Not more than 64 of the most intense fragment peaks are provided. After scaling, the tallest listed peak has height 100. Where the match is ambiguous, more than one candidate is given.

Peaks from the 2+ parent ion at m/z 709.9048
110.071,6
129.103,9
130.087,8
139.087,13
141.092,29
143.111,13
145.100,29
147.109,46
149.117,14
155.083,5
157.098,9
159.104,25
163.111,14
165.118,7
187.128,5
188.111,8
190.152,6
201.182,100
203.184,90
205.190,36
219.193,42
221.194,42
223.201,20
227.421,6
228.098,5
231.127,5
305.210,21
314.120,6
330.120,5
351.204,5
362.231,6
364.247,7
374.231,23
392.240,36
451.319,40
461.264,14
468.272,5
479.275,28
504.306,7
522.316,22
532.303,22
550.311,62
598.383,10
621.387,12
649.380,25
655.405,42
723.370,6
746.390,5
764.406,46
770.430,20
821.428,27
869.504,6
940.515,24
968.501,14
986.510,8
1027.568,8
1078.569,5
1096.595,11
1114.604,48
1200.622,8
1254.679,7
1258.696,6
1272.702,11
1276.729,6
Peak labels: 451.319 y1 +K(itraq8); 598.383 y2 +F; 655.405 y3 +G; 770.430 y4 +D; 869.504 y5 +V; 1027.568 y7 +SA; 392.240 b1 +(itraq8)-S; 479.275 b2 +S; 550.311 b3 +A; 649.380 b4 +V; 764.406 b5 +D; 821.428 b6 +G; 968.501 b7 +F; 461.264 b2-H2O; 532.303 b3-H2O; 746.390 b5-H2O; 364.247 a1; 522.316 a3; 621.387 a4; 305.210 tag ion
Likeliest peptide: (itraq8)-SSAVDGFK(itraq8)
Estimated probability: 99%
Modifications: an iTRAQ 8-plex tag on the N-terminus and an iTRAQ 8-plex tag on K8; Molecular formula: C49[13C]14H103N15[15N]2O19; Calculated monoisotopic mass: 1417.8027 Da; Precursor error: -5.4 ppm; Intensity explained: 37%; Backbone bonds with an ion: 7 of 7; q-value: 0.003; Termini: one end was not made by the enzyme

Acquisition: Organism of origin: Capra hircus. Sample details: strain: Anhui white goat; material: ovary; itraq mix: prepubertal and pubertal ovaries. The enzyme used for digestion was trypsin. Acquisition instrument: Q Exactive HF.